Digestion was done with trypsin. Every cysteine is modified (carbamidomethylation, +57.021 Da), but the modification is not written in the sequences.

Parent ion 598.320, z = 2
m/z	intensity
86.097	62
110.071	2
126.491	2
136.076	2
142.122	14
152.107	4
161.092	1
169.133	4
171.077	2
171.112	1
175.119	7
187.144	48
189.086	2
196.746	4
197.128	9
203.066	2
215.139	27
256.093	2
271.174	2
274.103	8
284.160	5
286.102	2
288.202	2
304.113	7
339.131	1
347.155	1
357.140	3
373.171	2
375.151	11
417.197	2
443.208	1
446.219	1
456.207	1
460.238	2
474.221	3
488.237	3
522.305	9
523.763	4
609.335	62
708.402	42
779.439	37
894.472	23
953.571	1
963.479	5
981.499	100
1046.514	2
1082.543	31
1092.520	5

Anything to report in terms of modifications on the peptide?
No reportable modification.

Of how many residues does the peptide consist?
The peptide is 11 residues long.

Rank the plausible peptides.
{"ITSDAVSSFLR": "99%"}

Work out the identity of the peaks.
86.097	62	imm L/I
110.071	2	unknown
126.491	2	unknown
136.076	2	unknown
142.122	14	unknown
152.107	4	unknown
161.092	1	internal TS-CO
169.133	4	unknown
171.077	2	internal TS-H2O
171.112	1	internal AV
175.119	7	y1
187.144	48	a2
189.086	2	internal TS
196.746	4	unknown
197.128	9	b2-H2O
203.066	2	internal SD
215.139	27	b2
256.093	2	internal SDA-H2O
271.174	2	y2-NH3
274.103	8	internal SDA
284.160	5	b3-H2O
286.102	2	internal TSD-H2O
288.202	2	y2
304.113	7	internal TSD
339.131	1	unknown
347.155	1	unknown
357.140	3	unknown
373.171	2	internal SDAV
375.151	11	internal TSDA
417.197	2	b4
443.208	1	unknown
446.219	1	unknown
456.207	1	unknown
460.238	2	a5
474.221	3	unknown
488.237	3	b5
522.305	9	y4
523.763	4	unknown
609.335	62	y5
708.402	42	y6
779.439	37	y7
894.472	23	y8
953.571	1	unknown
963.479	5	y9-H2O
981.499	100	y9
1046.514	2	unknown
1082.543	31	y10
1092.520	5	unknown

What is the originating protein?
Nucleoporin NUP188 (SMACR_02230, A0A8S8ZMT2), residues 41 to 51.

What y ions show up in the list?
y1, y2, y4, y5, y6, y7, y8, y9 and y10.